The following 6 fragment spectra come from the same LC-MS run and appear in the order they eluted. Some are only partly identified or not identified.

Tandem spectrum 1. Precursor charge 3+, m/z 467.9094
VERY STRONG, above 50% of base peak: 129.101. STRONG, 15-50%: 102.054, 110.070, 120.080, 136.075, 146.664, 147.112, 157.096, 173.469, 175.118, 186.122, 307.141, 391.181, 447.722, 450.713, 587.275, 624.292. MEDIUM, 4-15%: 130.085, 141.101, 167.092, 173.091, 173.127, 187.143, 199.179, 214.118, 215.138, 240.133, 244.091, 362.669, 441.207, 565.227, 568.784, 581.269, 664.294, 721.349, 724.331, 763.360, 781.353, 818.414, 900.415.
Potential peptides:
1. [+57.0215]-SVSHANALTVMSK - 0.25
2. SVSH[+57.0215]ANALTVMSK - 0.10
The doubt is over which residue is modified.
Annotated peaks (best match): imm(H) at 110.07, y1-H2O at 129.10, y1-NH3 at 130.09, y1 at 147.11, b7^2 at 362.67, b7 at 724.33

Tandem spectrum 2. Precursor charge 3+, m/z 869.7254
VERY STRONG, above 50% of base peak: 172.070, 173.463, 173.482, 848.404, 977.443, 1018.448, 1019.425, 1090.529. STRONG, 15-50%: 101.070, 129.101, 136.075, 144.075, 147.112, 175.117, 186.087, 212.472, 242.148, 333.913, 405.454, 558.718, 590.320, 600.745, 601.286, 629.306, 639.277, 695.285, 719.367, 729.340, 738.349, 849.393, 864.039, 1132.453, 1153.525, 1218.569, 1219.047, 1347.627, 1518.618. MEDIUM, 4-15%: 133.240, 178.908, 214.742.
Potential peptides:
1. [+43.0058]-QMEDDRNSLQEQLEEESEAKR - 0.85
Precursor mass error: +1.1 ppm | Matched intensity: 49% | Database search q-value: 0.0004 | Order taken from the database: M2-L9, S17-K20
Annotated peaks: imm(Q) at 101.07, a1 at 144.08, b1 at 172.07, y1 at 175.12, int(LQ) at 242.15, y5 at 590.32, y10-NH3^2 at 601.29, b11^2 at 695.29, y6 at 719.37, y12-H2O^2 at 729.34, y12^2 at 738.35, y7 at 848.40, precursor-NH3^3 at 864.04, y8 at 977.44, y9 at 1090.53, b9 at 1132.45, y10 at 1218.57, y11 at 1347.63

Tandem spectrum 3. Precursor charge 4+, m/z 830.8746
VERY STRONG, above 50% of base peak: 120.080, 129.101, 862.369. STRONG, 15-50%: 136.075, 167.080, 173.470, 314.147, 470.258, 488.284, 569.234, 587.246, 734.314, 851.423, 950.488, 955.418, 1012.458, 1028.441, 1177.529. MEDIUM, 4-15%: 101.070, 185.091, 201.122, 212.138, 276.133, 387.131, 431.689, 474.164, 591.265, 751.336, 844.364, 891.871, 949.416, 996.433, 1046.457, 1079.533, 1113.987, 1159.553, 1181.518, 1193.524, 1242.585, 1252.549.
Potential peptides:
1. C[+57.0215]PESLFQPSFLGMESC[+57.0215]GIH[+57.0215]ETTFNSIM[+15.9949]K - 0.20
2. C[+57.0215]PESLFQPSFLGM[+15.9949]ESC[+57.0215]GIH[+57.0215]ETTFNSIMK - 0.10
The doubt is over which residue is modified.
Annotated peaks (best match): imm(Q) at 101.07, imm(F) at 120.08, y1-H2O at 129.10, b3 at 387.13, b4 at 474.16, b5-H2O at 569.23, b5 at 587.25, b6 at 734.31, b7-H2O at 844.36, b7 at 862.37, b9-H2O at 1028.44, b9 at 1046.46, y20^2 at 1181.52, b10 at 1193.52

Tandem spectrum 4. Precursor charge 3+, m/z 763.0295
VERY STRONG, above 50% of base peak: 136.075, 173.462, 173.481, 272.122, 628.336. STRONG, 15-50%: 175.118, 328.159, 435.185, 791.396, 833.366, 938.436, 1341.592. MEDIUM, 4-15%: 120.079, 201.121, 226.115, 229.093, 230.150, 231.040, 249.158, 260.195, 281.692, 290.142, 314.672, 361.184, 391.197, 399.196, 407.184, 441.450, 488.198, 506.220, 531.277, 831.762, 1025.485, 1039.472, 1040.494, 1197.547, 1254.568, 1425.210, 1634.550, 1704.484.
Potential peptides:
1. [+43.0058]-DLYANNVLSGGTTM[+15.9949]YPGIADR - 0.85
Precursor mass error: +3.5 ppm | Matched intensity: 61% | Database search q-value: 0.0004 | Order taken from the database: D1-L2, N5-V7, G11-T12, G17-I18
Annotated peaks: imm(Y) at 136.08, y1 at 175.12, int(LS) at 201.12, int(NN) at 229.09, b2 at 272.12, y2 at 290.14, y6^2 at 314.67, int(NNV) at 328.16, y3 at 361.18, int(ANNV) at 399.20, a3 at 407.18, b3 at 435.19, b4 at 506.22, y5 at 531.28, y6 at 628.34, y7 at 791.40, b7 at 833.37, y8 at 938.44, y9 at 1039.47, y11 at 1197.55, y12 at 1254.57, y13 at 1341.59

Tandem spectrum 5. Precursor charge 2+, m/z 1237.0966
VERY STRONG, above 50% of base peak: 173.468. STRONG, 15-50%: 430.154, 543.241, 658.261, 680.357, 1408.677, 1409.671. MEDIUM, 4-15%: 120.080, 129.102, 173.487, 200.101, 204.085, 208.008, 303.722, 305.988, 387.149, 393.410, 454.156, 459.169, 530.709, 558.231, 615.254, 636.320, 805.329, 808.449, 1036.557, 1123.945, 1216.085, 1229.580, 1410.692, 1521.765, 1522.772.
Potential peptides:
1. [+43.0058]-GVDDLDFFIGDEAIDKPTYATK - 0.40
Annotated peaks: imm(F) at 120.08, y1-H2O at 129.10, b2 at 200.10, b4 at 430.15, int(DDLD) at 459.17, b5 at 543.24, b6 at 658.26, y6 at 680.36, b7 at 805.33, y7 at 808.45, y9 at 1036.56, y13 at 1408.68, y13 M+1 at 1409.67, y14 at 1521.77, y14 M+1 at 1522.77

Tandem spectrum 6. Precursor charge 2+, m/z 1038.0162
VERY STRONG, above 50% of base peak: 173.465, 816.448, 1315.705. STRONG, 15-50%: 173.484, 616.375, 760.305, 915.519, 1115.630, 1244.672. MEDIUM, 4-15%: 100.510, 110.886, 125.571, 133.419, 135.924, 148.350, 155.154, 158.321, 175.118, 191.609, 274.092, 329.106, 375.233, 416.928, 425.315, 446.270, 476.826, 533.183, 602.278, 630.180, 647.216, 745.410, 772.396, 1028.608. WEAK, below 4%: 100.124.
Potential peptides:
1. [+43.0058]-DTSGENIAESLVAEGLATVR - 0.85
Precursor mass error: +0.0 ppm | Matched intensity: 60% | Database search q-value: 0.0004 | Order taken from the database: D1-E5, G15-L16, T18-V19
Annotated peaks: y1 at 175.12, b3-H2O at 329.11, y3 at 375.23, y4 at 446.27, b5 at 533.18, y6 at 616.38, b6 at 647.22, y7 at 745.41, b7 at 760.31, y8 at 816.45, y9 at 915.52, y10 at 1028.61, y11 at 1115.63, y12 at 1244.67, y13 at 1315.71

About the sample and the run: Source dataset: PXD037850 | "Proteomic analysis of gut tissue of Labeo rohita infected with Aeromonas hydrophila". Source species: Labeo rohita. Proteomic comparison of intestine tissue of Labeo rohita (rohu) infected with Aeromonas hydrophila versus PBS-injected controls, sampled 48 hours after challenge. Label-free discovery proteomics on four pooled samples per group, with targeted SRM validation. Sample conditions: material: intestine tissue; treatment: vehicle (PBS injection); time: 48 hours post infection. The proteins underwent trypsin digestion. Precursors were fragmented using HCD; instrument: Orbitrap Fusion.